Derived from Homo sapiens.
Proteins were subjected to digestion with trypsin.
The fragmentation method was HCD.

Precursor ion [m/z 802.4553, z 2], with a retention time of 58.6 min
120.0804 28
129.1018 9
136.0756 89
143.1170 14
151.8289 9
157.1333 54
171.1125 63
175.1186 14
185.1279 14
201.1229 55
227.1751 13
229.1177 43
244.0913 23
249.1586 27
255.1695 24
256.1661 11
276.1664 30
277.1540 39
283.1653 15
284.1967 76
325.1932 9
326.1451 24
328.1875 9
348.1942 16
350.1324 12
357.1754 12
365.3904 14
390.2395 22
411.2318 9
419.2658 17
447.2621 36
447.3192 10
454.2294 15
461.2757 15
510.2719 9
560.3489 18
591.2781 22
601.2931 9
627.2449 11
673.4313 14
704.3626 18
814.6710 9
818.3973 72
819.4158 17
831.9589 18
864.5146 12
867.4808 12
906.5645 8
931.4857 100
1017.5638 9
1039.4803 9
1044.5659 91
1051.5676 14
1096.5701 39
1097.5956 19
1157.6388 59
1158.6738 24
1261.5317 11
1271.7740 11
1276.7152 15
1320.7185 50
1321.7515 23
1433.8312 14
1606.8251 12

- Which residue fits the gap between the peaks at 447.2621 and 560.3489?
  The two peaks differ by 113.0868; this matches leucine or isoleucine (L/I), residue mass 113.0841.

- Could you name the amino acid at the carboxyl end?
  Arginine (R).

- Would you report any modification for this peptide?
  No, there is none to report.

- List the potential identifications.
  VALYLLLNLAEDTR, 99%

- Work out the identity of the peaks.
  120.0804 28 none
129.1018 9 none
136.0756 89 immonium Y
143.1170 14 a2
151.8289 9 none
157.1333 54 int AL-CO
171.1125 63 b2
175.1186 14 y1
185.1279 14 int AL
201.1229 55 none
227.1751 13 int LL
229.1177 43 none
244.0913 23 none
249.1586 27 int LY-CO
255.1695 24 none
256.1661 11 none
276.1664 30 y2
277.1540 39 int LY
283.1653 15 none
284.1967 76 b3
325.1932 9 none
326.1451 24 none
328.1875 9 none
348.1942 16 int ALY
350.1324 12 none
357.1754 12 none
365.3904 14 none
390.2395 22 int LYL
411.2318 9 none
419.2658 17 a4
447.2621 36 b4
447.3192 10 none
454.2294 15 none
461.2757 15 int ALYL
510.2719 9 none
560.3489 18 b5
591.2781 22 y5
601.2931 9 none
627.2449 11 none
673.4313 14 b6
704.3626 18 y6
814.6710 9 none
818.3973 72 y7
819.4158 17 none
831.9589 18 none
864.5146 12 none
867.4808 12 none
906.5645 8 none
931.4857 100 y8
1017.5638 9 none
1039.4803 9 none
1044.5659 91 y9
1051.5676 14 none
1096.5701 39 none
1097.5956 19 none
1157.6388 59 y10
1158.6738 24 none
1261.5317 11 none
1271.7740 11 none
1276.7152 15 none
1320.7185 50 y11
1321.7515 23 none
1433.8312 14 none
1606.8251 12 none

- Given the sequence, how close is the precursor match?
  The theoretical value, m/z 802.4563, yields a relative error of -1.3 ppm.